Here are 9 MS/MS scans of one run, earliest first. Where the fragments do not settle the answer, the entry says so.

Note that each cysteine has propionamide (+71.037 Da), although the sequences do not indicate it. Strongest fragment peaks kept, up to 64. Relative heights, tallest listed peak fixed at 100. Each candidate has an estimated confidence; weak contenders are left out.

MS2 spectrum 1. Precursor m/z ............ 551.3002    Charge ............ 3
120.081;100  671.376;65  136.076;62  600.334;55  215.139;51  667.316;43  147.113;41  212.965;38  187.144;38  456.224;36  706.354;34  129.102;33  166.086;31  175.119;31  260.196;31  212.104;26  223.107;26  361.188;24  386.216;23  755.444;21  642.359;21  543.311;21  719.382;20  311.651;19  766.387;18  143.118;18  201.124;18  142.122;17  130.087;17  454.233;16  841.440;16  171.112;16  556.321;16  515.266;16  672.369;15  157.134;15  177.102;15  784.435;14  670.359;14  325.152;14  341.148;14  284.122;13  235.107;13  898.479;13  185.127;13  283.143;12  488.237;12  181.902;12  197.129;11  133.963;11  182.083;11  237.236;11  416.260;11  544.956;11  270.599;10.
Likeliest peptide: LTPPFNPNVAGPADLK picked at isotope +1 (firm)
Share of listed intensity explained: 48%
Backbone bonds with an ion: 8 of 15
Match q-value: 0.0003
Observed mass: 1650.879 Da (M+1 peak)
Peaks accounted for: {"immonium F": 120.081, "y1-H2O+": 129.102, "y1-NH3+": 130.087, "y1+": 147.113, "a2+": 187.144, "b2-H2O+": 197.129, "b2+": 215.139, "y2+": 260.196, "int PAD": 284.122, "int GPAD": 341.148, "int PPFN": 456.224, "y5+": 543.311, "prec-H2O+++": 544.956, "b5+": 556.321, "y6+": 600.334, "a6+": 642.359, "int PPFNPN": 667.316, "b6+": 670.359, "y7+": 671.376}

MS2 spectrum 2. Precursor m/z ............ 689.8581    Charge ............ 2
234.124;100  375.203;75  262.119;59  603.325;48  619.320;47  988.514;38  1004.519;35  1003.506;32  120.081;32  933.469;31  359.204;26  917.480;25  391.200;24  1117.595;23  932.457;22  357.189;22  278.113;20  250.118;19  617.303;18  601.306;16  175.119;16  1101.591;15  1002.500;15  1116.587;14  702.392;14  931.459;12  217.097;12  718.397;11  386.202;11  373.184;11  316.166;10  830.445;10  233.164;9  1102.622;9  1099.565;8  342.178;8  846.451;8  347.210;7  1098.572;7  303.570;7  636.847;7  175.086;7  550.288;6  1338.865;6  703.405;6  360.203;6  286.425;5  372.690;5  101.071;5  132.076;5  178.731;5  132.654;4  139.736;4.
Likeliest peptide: not identified
Observed mass: 1377.702 Da

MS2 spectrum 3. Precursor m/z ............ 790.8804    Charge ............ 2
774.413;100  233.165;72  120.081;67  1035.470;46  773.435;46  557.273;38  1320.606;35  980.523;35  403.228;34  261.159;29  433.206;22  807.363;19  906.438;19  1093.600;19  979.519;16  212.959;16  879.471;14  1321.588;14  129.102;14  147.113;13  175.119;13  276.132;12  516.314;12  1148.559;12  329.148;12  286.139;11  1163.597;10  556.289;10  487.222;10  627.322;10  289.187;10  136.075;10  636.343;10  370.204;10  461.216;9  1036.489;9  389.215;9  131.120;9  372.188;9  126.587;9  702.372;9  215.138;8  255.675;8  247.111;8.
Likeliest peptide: FLGDIEVW[Dioxidation]NQAEK (good)
Mass error: -3.5 ppm
Share of listed intensity explained: 52%
Backbone bonds with an ion: 6 of 12
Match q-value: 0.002
Observed mass: 1579.746 Da
Peaks accounted for: {"immonium F": 120.081, "y1-H2O+": 129.102, "y1+": 147.113, "a2+": 233.165, "b2+": 261.159, "int LGD": 286.139, "int QAE": 329.148, "b4+": 433.206, "b7+": 774.413, "y6+": 807.363, "y7+": 906.438, "y8+": 1035.470, "y9+": 1148.559, "y11+": 1320.606}

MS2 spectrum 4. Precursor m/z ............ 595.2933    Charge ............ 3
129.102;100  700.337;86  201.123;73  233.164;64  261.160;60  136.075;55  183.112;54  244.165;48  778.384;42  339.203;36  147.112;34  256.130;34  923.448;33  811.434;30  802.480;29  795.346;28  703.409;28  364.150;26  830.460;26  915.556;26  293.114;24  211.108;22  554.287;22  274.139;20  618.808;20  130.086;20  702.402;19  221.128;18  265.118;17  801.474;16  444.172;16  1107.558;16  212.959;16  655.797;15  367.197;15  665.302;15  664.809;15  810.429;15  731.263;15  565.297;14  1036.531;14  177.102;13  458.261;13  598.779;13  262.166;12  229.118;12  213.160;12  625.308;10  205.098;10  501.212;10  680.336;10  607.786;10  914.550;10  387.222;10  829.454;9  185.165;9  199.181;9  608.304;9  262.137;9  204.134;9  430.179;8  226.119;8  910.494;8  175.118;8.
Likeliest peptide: EVGVYEALKDDSW[Dioxidation]LK (good)
Mass error: -5.3 ppm
Share of listed intensity explained: 42%
Backbone bonds with an ion: 9 of 14
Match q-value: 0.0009
Observed mass: 1782.858 Da
Peaks accounted for: {"y1-H2O+": 129.102, "y1-NH3+": 130.086, "immonium Y": 136.075, "y1+": 147.112, "a2+": 201.123, "b2-H2O+": 211.108, "b2+": 229.118, "int YEA": 364.150, "b4-H2O+": 367.197, "y9++": 554.287, "y4+": 565.297, "y10++": 618.808, "y11++": 700.337, "y13++": 778.384, "y6+": 795.346, "y7+": 923.448, "y8+": 1036.531, "y9+": 1107.558}

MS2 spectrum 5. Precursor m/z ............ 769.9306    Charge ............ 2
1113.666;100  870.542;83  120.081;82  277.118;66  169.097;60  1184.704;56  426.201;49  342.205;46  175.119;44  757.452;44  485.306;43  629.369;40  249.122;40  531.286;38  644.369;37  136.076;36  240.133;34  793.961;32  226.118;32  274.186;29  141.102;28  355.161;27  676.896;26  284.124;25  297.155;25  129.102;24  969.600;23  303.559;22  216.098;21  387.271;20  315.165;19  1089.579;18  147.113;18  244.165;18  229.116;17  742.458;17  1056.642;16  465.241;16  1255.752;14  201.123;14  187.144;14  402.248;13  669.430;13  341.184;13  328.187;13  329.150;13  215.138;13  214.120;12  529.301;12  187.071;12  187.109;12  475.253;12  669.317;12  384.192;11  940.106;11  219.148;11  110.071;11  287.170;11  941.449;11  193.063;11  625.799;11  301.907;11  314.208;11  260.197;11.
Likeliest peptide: ADPAAGSVILLENLR (firm)
Mass error: +0.2 ppm
Share of listed intensity explained: 45%
Backbone bonds with an ion: 12 of 14
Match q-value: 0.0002
Observed mass: 1537.847 Da
Peaks accounted for: {"y1+": 175.119, "b2+": 187.071, "int AGS": 216.098, "int PAA": 240.133, "b3+": 284.124, "int PAAG": 297.155, "int AGSV": 315.165, "b4+": 355.161, "y3+": 402.248, "b5+": 426.201, "y8++": 485.306, "y4+": 531.286, "y5+": 644.369, "b8+": 669.317, "y13++": 676.896, "y6+": 757.452, "y7+": 870.542, "y8+": 969.600, "y9+": 1056.642, "y10+": 1113.666, "y11+": 1184.704, "y12+": 1255.752}

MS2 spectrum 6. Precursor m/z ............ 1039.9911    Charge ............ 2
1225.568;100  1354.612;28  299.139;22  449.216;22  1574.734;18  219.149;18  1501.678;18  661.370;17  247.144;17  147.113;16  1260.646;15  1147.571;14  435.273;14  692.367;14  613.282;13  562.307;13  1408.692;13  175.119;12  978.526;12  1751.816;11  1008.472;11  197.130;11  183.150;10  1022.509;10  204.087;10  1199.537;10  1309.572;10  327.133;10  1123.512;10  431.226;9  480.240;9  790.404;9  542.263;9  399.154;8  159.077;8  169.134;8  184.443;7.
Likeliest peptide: YYGGTEFIDELEVLCQK picked at isotope +1 (firm)
Share of listed intensity explained: 24%
Backbone bonds with an ion: 8 of 16
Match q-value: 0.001
Observed mass: 2077.968 Da (M+1 peak)
Peaks accounted for: {"y1+": 147.113, "a2+": 299.139, "b2+": 327.133, "y3+": 449.216, "y4+": 562.307, "y5+": 661.370, "y6+": 790.404, "y9+": 1147.571, "y10+": 1260.646}

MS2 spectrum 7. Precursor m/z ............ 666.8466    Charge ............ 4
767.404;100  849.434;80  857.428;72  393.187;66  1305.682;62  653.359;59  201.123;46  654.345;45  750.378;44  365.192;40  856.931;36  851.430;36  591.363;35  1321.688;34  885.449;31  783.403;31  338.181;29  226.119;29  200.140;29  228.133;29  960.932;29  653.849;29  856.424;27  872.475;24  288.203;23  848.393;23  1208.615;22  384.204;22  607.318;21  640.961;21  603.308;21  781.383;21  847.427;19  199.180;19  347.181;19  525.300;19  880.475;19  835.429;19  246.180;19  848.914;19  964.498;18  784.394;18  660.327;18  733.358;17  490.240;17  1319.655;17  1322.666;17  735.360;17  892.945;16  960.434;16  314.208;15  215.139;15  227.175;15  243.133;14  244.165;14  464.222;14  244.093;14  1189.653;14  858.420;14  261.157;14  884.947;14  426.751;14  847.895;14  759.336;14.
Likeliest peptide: KPADLQNLAP[Oxidation]GTHPPFITFNNEVK (fair); or KPADLQNLAPGTH[Oxidation]PPFITFNNEVK (speculative)
The site of the modification is ambiguous.
Observed mass: 2663.357 Da
Peaks accounted for (best match): {"y2+": 246.180, "b7++": 384.204, "int GTHP": 393.187, "b5+": 525.300, "y5+": 603.308, "b6+": 653.359, "y6-NH3+": 733.358, "y6+": 750.378, "b7+": 767.404, "y15-NH3++": 848.914, "y7+": 851.430, "y15++": 857.428, "b8+": 880.475, "y16++": 892.945, "y8+": 964.498, "y10+": 1208.615, "y11+": 1305.682}

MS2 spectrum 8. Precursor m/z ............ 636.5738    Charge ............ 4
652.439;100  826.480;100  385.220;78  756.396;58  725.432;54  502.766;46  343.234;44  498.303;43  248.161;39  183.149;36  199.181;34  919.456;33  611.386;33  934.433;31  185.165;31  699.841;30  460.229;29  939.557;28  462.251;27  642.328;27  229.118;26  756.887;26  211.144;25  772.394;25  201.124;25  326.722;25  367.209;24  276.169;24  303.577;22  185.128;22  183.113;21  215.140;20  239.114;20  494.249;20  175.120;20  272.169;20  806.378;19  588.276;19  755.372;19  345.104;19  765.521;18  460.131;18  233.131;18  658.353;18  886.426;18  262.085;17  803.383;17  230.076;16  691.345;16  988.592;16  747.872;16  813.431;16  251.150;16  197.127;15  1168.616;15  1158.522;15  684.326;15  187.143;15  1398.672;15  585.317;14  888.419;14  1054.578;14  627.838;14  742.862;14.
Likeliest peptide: FKDGPLNM[Oxidation]ILDDGGDLTNLIHTK (firm)
Mass error: -3.0 ppm
Share of listed intensity explained: 55%
Backbone bonds with an ion: 16 of 22
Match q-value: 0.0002
Observed mass: 2542.266 Da
Peaks accounted for: {"int PL-CO": 183.149, "int LT-CO": 187.143, "int LT-H2O": 197.127, "int LD-CO": 201.124, "int PL": 211.144, "int LT": 215.140, "int LD": 229.118, "int DGG": 230.076, "int HT": 239.114, "y2+": 248.161, "int IH": 251.150, "int NM[Oxidation]": 262.085, "b2+": 276.169, "int DDGG": 345.104, "y3-H2O+": 367.209, "y3+": 385.220, "b8++": 460.229, "y4+": 498.303, "y5+": 611.386, "y12++": 642.328, "b6+": 658.353, "y13-NH3++": 691.345, "y13++": 699.841, "y6+": 725.432, "y14-NH3++": 747.872, "b7-NH3+": 755.372, "y14++": 756.396, "b7+": 772.394, "y7+": 826.480, "y8+": 939.557, "y9+": 1054.578, "y11+": 1168.616, "y13+": 1398.672}

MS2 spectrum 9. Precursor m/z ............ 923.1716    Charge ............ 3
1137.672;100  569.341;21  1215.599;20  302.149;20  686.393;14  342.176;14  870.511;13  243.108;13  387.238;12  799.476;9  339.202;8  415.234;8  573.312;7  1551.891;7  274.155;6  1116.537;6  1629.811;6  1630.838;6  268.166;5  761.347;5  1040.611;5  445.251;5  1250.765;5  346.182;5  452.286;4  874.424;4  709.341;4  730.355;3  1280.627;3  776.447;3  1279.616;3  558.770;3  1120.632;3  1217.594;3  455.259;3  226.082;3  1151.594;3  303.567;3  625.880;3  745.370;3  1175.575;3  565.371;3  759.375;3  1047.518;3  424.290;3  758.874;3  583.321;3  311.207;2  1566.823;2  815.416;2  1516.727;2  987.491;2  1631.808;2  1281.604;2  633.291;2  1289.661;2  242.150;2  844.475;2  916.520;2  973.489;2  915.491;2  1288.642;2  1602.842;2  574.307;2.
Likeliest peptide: NQVIQM[Oxidation]KEEVPGFIPGLAILQVGNR picked at isotope +1 (firm)
Share of listed intensity explained: 79%
Backbone bonds with an ion: 17 of 24
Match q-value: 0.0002
Observed mass: 2766.493 Da (M+1 peak)
Peaks accounted for: {"b2-NH3+": 226.082, "int IQ": 242.150, "b2+": 243.108, "int IPG": 268.166, "int PGF": 302.149, "int PGLA": 339.202, "b3+": 342.176, "y3+": 346.182, "int PGFI": 415.234, "y4+": 445.251, "int PGLAI": 452.286, "b4+": 455.259, "b9++": 558.770, "int PGLAIL": 565.371, "y11++": 569.341, "y5+": 573.312, "b5+": 583.321, "y12++": 625.880, "y6+": 686.393, "b6+": 730.355, "b13++": 758.874, "b13++ isotope": 759.375, "y15++": 776.447, "y7+": 799.476, "b14++": 815.416, "y8+": 870.511, "b8+": 987.491, "y10+": 1040.611, "b9+": 1116.537, "y11-NH3+": 1120.632, "y11+": 1137.672, "b10+": 1215.599, "y12+": 1250.765, "b13+": 1516.727, "y15+": 1551.891, "b14+": 1629.811}

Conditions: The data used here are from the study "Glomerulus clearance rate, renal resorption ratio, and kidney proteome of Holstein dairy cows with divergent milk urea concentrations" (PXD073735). Source organism: Bos taurus. Sample details: strain: German Holstein; material: kidney cortex and medulla; medium: total mixed ration, 15% crude protein. Enzyme used for proteolysis: trypsin. MS/MS acquired on Q Exactive HF.